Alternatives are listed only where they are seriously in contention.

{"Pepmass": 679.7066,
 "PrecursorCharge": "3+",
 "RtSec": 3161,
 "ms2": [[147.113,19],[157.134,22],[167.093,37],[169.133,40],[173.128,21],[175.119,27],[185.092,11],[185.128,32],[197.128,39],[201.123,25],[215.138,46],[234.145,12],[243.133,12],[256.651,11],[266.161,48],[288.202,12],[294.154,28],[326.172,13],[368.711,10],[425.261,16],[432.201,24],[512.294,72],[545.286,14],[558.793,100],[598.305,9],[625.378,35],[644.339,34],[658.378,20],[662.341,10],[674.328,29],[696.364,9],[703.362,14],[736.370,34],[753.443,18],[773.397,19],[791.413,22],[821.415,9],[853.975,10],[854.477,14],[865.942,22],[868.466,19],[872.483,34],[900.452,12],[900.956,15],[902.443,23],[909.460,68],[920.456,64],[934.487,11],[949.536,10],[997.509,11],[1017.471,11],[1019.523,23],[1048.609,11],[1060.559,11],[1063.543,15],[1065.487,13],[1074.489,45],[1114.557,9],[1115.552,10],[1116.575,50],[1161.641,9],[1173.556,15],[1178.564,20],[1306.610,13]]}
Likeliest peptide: [+57.0215]-HVPGGGSVQIVYKPVDLSK
Assignment confidence: 35%
Alternative assignments: none of these (65%)
Ion assignments: 147.11 y1; 167.09 a1; 234.15 y2; 266.16 a2; 294.15 b2; 658.38 y6; 872.48 y17^2+; 949.54 y8; 1048.61 y9

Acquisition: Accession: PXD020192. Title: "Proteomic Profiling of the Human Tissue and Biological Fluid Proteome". Sample source (organism): Homo sapiens. Recorded for this sample: material: frontal cortex; clinical group: normal. Enzyme used for proteolysis: trypsin. Note that the data were acquired on Q Exactive HF with HCD fragmentation.